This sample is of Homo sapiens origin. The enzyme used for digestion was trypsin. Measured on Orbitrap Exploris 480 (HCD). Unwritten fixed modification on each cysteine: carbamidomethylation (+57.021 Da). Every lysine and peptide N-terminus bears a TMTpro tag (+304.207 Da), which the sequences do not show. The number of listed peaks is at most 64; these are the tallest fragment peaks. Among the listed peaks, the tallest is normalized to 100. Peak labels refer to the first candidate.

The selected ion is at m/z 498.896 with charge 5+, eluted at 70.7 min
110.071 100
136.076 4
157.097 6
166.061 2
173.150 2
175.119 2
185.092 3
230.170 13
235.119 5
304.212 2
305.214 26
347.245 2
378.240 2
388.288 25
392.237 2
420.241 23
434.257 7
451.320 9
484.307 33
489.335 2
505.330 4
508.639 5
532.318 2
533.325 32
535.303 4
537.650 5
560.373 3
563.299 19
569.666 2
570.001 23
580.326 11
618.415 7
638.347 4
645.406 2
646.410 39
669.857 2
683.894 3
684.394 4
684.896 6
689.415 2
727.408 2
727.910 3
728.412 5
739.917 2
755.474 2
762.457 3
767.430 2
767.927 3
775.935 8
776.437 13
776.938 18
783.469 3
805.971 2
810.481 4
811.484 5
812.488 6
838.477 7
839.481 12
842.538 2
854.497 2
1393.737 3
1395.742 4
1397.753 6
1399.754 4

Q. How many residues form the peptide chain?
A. 13 residues.

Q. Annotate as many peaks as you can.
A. y1+ at 451.320, y2++ at 304.212, y3+++ at 347.245, y7++ at 762.457, y7+++ at 508.639, y8++ at 805.971, y8+++ at 537.650, y9++ at 854.497, y9+++ at 570.001, b1+ at 420.241, b2+ at 533.325, b3+ at 646.410, b4+ at 783.469, b4++ at 392.237, a2+ at 505.330, a3+ at 618.415, a4+ at 755.474, internal-PS-CO at 157.097, internal-PS at 185.092, internal-HP at 235.119, H immonium at 110.071, tag ion at 305.214

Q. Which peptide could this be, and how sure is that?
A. DLLHPSPEEEKRK (confident, 99%)

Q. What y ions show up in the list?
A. y1, y2, y3, y7, y8 and y9.